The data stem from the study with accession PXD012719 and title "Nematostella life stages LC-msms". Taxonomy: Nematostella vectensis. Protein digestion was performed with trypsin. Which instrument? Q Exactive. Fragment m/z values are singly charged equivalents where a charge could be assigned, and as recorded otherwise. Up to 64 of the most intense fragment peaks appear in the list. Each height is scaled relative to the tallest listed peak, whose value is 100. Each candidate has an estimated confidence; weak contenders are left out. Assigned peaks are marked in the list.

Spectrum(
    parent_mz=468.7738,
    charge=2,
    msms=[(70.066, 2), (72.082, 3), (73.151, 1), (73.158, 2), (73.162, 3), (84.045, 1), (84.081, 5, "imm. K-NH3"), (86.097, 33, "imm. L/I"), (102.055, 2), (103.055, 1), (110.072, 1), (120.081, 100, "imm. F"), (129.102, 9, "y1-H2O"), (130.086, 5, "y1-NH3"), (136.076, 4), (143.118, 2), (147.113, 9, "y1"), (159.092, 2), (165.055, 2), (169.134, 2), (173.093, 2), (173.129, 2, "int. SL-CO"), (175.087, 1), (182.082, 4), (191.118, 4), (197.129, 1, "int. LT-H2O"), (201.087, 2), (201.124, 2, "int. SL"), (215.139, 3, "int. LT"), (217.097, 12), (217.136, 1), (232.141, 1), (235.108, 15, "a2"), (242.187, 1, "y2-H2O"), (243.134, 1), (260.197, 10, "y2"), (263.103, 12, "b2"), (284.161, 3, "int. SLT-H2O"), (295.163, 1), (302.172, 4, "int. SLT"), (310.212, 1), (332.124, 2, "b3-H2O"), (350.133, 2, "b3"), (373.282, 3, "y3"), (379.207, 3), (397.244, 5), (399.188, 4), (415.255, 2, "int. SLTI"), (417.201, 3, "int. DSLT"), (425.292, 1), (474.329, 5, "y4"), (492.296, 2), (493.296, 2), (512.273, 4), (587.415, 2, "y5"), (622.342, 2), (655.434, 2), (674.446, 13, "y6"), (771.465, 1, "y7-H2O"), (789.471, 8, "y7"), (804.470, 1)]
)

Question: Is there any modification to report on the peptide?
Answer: The answer is no.

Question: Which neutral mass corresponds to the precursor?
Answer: (m/z − 1.00728) × 2 = 935.533 Da.

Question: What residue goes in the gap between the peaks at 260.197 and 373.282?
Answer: Observed 113.085, residue mass 113.084, matched to leucine or isoleucine (L/I).

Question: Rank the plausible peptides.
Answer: {"FDSLTILK": "99%"}